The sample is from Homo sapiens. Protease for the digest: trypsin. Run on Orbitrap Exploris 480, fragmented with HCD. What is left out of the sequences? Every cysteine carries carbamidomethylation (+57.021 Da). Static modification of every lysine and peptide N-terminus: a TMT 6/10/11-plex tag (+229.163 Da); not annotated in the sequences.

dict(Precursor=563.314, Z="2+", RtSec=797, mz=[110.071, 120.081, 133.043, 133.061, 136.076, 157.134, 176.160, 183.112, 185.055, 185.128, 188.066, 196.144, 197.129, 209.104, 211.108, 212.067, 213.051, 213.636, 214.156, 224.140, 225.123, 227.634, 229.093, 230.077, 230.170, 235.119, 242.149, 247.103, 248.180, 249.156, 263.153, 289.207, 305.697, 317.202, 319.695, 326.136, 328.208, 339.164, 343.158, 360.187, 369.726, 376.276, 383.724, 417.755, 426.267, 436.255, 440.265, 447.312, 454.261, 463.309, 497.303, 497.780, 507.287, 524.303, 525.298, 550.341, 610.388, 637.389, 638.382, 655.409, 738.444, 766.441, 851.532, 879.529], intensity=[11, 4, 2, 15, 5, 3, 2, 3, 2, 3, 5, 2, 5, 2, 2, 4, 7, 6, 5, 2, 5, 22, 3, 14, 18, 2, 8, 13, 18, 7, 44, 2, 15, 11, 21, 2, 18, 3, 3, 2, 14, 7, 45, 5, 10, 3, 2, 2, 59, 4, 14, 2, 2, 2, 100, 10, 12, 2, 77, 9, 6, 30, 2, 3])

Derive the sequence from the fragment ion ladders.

For precursor m/z 563.314 and charge 2+: neutral mass 1124.613 Da.

With water plus a proton (19.018) as the starting point, the y ladder from the C-terminus reads:
y1 133.061: +114.043 = N
y2 247.103: +114.042 = N
y3 360.187: +113.084 = L/I
From the last y ion to the intact peptide (MH+): 765.43 = an open gap

b ladder, read from the N-terminal end, beginning with a proton (1.007):
b1 317.202: +316.195 = S with the terminal +229.16
b2 454.261: +137.059 = H
b3 525.298: +71.037 = A
b4 638.382: +113.084 = L/I
b5 766.441: +128.059 = Q
b6 879.529: +113.088 = L/I
MH+ minus water minus the last b ion: 228.08 = a gap that could be M + P, or N + N

The peptide that matches is SHALQLNN, with a calculated mass of 1124.614 Da. The steps do not tell L from I, so the letters chosen there are not shown by the ladders.

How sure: firm
Fragment annotation: 133.061: y1 | 247.103: y2 | 360.187: y3 | 317.202: b1 | 454.261: b2 | 525.298: b3 | 638.382: b4 | 319.695: b4²⁺ | 766.441: b5 | 383.724: b5²⁺ | 879.529: b6 | 440.265: b6²⁺ | 229.093: y2-H2O | 230.077: y2-NH3 | 343.158: y3-NH3 | 436.255: b2-H2O | 507.287: b3-H2O | 289.207: a1 | 426.267: a2 | 497.303: a3 | 610.388: a4 | 738.444: a5 | 851.532: a6 | 157.134: int(AL-CO) | 185.128: int(AL) | 209.104: int(HA) | 214.156: int(LQ-CO) | 242.149: int(LQ) | 110.071: immonium H | 230.170: intact tag